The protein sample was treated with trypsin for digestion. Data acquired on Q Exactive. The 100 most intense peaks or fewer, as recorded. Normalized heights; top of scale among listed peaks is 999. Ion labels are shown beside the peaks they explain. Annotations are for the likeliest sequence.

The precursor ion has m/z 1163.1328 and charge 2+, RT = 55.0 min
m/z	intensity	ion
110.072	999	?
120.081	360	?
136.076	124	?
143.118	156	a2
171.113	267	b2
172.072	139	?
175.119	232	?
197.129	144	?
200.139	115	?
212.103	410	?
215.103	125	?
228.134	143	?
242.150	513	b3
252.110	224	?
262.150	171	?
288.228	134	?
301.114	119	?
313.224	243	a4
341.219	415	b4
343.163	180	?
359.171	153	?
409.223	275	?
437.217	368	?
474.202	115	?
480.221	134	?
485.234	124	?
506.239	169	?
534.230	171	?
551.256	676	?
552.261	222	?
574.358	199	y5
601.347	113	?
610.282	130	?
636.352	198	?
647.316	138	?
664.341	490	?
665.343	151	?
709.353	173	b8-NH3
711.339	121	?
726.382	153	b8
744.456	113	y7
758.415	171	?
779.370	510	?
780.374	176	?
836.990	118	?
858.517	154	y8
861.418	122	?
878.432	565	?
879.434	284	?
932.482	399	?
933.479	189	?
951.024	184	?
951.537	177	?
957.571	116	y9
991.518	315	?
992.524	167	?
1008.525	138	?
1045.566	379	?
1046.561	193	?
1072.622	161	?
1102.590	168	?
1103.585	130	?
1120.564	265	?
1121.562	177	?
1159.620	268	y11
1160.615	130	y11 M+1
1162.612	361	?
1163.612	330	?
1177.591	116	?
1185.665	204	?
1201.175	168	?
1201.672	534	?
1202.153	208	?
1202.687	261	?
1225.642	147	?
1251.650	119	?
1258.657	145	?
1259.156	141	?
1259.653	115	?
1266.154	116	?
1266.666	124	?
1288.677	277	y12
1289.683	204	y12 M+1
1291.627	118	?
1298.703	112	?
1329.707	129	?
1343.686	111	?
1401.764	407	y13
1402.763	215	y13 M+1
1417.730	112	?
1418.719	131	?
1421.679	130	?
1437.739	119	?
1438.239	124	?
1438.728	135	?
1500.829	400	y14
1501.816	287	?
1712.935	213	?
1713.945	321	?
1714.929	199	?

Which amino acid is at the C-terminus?
Lysine, symbol K.

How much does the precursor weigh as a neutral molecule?
First m/z − 1.00728, then × 2: 2324.251 Da.

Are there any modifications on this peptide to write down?
No, there is none to report.

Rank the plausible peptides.
VAAVVDNGVVLESDVNGLLQSVK
Conf.: 0.98

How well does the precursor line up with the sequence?
Compared with the calculated m/z (1163.1366), the error amounts to -3.3 ppm.